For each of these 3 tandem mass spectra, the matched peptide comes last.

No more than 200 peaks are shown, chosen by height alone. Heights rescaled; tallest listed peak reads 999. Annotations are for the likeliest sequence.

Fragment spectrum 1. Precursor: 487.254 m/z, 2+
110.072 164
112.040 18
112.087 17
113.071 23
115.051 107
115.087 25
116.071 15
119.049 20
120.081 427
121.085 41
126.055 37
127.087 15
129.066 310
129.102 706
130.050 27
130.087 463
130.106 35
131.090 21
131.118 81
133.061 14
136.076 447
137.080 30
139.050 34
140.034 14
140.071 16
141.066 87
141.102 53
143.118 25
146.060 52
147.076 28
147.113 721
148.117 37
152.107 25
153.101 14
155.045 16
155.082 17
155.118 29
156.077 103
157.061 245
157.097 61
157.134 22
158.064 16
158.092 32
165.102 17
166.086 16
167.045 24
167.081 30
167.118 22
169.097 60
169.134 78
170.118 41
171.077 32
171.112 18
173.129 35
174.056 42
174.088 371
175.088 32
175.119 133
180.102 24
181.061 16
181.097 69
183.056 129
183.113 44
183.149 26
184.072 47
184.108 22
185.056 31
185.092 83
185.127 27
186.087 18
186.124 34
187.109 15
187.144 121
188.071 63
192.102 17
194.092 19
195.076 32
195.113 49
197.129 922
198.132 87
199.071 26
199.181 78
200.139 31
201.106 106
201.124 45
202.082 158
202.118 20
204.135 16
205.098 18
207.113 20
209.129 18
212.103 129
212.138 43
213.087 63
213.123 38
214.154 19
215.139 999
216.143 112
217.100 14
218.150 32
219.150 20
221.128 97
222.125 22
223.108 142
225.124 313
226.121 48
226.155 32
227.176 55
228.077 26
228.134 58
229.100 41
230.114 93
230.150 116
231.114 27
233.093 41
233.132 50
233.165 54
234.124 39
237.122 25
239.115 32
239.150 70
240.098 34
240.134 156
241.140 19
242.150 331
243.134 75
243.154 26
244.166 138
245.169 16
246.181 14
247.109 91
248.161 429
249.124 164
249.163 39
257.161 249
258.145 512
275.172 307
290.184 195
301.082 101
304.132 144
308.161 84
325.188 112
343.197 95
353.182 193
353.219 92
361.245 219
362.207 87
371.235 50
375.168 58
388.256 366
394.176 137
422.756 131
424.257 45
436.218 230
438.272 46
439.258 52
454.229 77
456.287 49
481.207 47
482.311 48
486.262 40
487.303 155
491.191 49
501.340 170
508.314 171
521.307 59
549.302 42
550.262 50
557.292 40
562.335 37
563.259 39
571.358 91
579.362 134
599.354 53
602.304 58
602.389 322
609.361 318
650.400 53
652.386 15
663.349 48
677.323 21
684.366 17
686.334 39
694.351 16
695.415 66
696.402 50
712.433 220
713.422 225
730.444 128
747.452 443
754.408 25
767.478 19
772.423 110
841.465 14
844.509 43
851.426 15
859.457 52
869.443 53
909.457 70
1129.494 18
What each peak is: 120.081 = imm. F; 121.085 = imm. F isotope; 129.102 = y1-H2O; 130.087 = y1-NH3; 130.106 = y1-H2O isotope; 131.090 = y1-NH3 isotope; 136.076 = imm. Y; 137.080 = imm. Y isotope; 147.113 = y1; 148.117 = y1 isotope; 174.088 = a2; 184.072 = b2-H2O; 185.056 = b2-NH3; 202.082 = b2; 230.150 = y2-H2O; 248.161 = y2; 249.163 = y2 isotope; 361.245 = y3; 362.207 = internal-TFL; 508.314 = y4; 609.361 = y5; 754.408 = y6-H2O; 772.423 = y6; 859.457 = y7
Peptide call: NSYTFLTK
Estimated probability: 0.99
Bonds covered: 7 of 7; Precursor neutral mass: 972.493 Da; Residues whose order the peaks leave open: none

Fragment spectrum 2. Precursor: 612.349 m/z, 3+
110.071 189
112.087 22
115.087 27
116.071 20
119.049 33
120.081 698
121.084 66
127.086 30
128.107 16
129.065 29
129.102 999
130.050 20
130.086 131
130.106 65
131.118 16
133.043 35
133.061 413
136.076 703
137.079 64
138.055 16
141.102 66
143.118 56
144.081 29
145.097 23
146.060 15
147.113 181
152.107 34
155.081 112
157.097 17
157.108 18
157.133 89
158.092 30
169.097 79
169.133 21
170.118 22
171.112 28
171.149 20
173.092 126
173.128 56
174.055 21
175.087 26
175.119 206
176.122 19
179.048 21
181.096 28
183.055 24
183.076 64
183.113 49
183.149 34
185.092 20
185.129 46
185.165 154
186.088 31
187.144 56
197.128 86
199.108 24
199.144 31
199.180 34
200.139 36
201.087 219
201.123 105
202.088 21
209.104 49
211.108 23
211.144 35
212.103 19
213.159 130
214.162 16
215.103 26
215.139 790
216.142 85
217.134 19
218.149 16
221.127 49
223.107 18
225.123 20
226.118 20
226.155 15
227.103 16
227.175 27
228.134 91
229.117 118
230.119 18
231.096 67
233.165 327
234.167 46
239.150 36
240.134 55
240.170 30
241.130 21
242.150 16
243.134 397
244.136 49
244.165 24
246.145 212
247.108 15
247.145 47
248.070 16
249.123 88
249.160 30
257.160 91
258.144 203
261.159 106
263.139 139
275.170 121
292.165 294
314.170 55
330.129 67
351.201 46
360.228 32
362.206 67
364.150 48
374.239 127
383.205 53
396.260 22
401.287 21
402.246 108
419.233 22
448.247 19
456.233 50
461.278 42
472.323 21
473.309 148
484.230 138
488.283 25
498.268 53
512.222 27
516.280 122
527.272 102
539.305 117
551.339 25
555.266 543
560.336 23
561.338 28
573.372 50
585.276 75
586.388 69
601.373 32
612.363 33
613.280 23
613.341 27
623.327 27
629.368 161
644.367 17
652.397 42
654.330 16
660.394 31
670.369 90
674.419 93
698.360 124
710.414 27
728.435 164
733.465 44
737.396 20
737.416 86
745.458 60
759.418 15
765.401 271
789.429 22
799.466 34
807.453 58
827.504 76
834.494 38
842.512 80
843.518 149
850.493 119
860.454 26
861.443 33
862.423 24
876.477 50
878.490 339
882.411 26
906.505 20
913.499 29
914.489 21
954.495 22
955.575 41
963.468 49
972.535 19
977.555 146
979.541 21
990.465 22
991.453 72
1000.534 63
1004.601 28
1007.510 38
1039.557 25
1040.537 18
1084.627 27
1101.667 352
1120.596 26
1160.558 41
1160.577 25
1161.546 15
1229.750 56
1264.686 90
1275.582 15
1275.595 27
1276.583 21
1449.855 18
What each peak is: 120.081 = imm. F; 121.084 = imm. F isotope; 129.102 = y1-H2O; 130.086 = y1-NH3; 130.106 = y1-H2O isotope; 136.076 = imm. Y; 137.079 = imm. Y isotope; 147.113 = y1; 215.139 = a2; 216.142 = a2 isotope; 225.123 = b2-H2O; 243.134 = b2; 244.136 = b2 isotope; 257.160 = y2-H2O; 258.144 = y2-NH3; 275.170 = y2; 314.170 = b3; 330.129 = internal-EAE; 360.228 = internal-FIV; 362.206 = internal-ITF; 364.150 = internal-AEY; 374.239 = y3; 396.260 = internal-KPGI; 461.278 = internal-TFIV; 473.309 = y4; 516.280 = internal-PGITF; 551.339 = y10++; 586.388 = y5; 629.368 = internal-PGITFI; 733.465 = y6; 834.494 = y7; 1004.601 = y9; 1084.627 = y10-NH3; 1101.667 = y10; 1229.750 = y11
Peptide call: LEAEYKPGITFIVVQK
Estimated probability: 0.99
Bonds covered: 12 of 15; Precursor neutral mass: 1834.025 Da; Residues whose order the peaks leave open: L1-E2, E4-Y5, G8-I9

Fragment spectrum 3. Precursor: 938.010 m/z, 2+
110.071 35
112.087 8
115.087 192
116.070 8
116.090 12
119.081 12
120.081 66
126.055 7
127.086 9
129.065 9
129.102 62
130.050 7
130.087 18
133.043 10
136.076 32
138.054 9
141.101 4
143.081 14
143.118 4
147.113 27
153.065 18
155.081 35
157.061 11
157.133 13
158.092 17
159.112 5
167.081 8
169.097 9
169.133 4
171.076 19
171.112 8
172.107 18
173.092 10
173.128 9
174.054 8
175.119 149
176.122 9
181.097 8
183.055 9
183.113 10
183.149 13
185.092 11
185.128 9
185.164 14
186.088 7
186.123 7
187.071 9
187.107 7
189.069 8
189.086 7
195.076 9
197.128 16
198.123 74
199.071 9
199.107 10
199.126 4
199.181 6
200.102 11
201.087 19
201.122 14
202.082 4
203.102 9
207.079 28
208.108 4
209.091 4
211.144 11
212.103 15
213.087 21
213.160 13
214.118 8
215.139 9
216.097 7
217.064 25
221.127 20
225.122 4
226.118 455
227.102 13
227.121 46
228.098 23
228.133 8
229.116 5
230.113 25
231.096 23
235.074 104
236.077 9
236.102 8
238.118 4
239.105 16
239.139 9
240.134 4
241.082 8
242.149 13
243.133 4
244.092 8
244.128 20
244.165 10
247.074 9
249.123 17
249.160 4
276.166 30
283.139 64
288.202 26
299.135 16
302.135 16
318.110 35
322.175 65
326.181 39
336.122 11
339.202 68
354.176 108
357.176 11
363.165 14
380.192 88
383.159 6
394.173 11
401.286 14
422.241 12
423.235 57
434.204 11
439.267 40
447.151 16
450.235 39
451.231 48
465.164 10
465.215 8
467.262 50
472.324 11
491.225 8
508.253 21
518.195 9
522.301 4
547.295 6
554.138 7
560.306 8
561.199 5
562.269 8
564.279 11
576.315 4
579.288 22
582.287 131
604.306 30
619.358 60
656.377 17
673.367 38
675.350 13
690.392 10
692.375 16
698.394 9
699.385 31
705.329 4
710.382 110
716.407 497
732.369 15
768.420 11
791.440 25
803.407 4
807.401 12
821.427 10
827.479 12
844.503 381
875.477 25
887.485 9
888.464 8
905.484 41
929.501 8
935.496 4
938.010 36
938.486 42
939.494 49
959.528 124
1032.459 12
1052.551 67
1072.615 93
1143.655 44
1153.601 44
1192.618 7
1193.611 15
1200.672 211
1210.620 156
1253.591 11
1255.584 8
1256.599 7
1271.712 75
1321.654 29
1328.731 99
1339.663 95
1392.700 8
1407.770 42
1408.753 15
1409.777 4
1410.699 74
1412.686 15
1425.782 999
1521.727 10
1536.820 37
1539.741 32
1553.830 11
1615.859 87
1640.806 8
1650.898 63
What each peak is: 112.087 = imm. R-NH3; 120.081 = imm. F; 127.086 = internal-PG-CO; 129.065 = internal-GA; 155.081 = internal-PG; 157.133 = internal-AL-CO; 158.092 = y1-NH3; 175.119 = y1; 176.122 = y1 isotope; 183.149 = internal-LP-CO; 185.128 = internal-AL; 186.088 = internal-GAG; 197.128 = a2; 198.123 = internal-PQ-CO; 199.126 = internal-PQ-CO isotope; 200.102 = internal-AGA; 201.122 = internal-LD-CO; 211.144 = internal-LP; 221.127 = internal-FT-CO; 225.122 = b2; 226.118 = internal-PQ; 227.121 = internal-PQ isotope; 229.116 = internal-LD; 242.149 = internal-GAL; 244.128 = internal-DK; 249.123 = internal-FT; 276.166 = y2; 283.139 = internal-QPG; 322.175 = b3; 339.202 = internal-LPQ; 354.176 = internal-QPGA; 357.176 = internal-GALD; 380.192 = internal-PQPG; 422.241 = a4; 423.235 = y3; 450.235 = b4; 451.231 = internal-PQPGA; 467.262 = internal-PGAGAL; 508.253 = internal-PQPGAG; 522.301 = y4; 576.315 = a6; 604.306 = b6; 619.358 = y5; 675.350 = b7; 698.394 = y6-H2O; 699.385 = y6-NH3; 716.407 = y6; 732.369 = b8; 768.420 = y15-H2O++; 803.407 = b9; 827.479 = y7-NH3; 844.503 = y7; 929.501 = precursor-NH3++; 938.010 = precursor++; 959.528 = y8; 1072.615 = y9; 1143.655 = y10; 1200.672 = y11; 1271.712 = y12; 1328.731 = y13; 1407.770 = y14-H2O; 1408.753 = y14-NH3; 1425.782 = y14; 1536.820 = y15-NH3; 1553.830 = y15; 1650.898 = y16
Peptide call: [Gln->pyro-Glu]-QLPQPGAGALDKPPVFTR
Estimated probability: 0.99
Bonds covered: 16 of 17; Precursor neutral mass: 1874.005 Da; Residues whose order the peaks leave open: Q1-L2

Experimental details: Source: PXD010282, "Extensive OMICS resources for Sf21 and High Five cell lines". Species in the dataset: Spodoptera frugiperda and Trichoplusia ni. Proteolysis was carried out with trypsin. Fragments with a clear isotope pattern were recalculated as singly charged ions.